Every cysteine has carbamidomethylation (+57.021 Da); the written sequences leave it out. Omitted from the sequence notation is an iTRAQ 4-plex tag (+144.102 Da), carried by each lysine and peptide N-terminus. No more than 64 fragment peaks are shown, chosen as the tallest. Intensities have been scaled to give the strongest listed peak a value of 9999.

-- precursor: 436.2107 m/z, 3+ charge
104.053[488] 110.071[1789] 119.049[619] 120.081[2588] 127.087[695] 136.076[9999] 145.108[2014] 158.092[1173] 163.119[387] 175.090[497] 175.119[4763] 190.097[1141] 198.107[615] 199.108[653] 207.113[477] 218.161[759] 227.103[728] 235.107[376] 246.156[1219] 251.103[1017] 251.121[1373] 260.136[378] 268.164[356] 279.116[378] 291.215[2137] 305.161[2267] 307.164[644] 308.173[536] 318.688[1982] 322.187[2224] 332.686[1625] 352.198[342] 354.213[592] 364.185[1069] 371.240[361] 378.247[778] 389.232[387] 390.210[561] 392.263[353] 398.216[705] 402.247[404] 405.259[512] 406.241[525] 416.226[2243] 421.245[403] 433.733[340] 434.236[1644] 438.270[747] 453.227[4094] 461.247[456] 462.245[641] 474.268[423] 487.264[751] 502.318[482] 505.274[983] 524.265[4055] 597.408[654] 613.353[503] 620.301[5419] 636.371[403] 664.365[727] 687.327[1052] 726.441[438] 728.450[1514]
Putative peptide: TSTADYAMFR 99%
Chemical formula: C54[13C]3H87N14[15N]O18S; Calculated mass: 1305.6145 Da; Precursor error: -3.2 ppm; Intensity explained: 63%; Backbone bonds with an ion: 8 of 9; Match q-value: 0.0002; Protein: Fibrinogen gamma chain (Fgg, Q8VCM7); Location: 282-291; Species: Mus musculus
Annotated peaks: 175.12 (y_1), 322.19 (y_2), 453.23 (y_3), 524.27 (y_4), 687.33 (y_5), 246.16 (b_1), 434.24 (b_3), 505.27 (b_4), 620.30 (b_5), 158.09 (y_1-NH3), 305.16 (y_2-NH3), 416.23 (b_3-H2O), 487.26 (b_4-H2O), 218.16 (a_1), 406.24 (a_3), 207.11 (int YA-CO), 235.11 (int YA), 251.12 (int MF-CO), 279.12 (int MF), 104.05 (immonium M), 120.08 (immonium F), 136.08 (immonium Y), 145.11 (cleaved tag)

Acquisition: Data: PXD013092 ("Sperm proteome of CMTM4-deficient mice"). Sample species: Mus musculus. Sample details: material: sperm; itraq mix: Cmtm4 knockout and wild type. The peptides come from proteins digested with trypsin. The instrument was Q Exactive.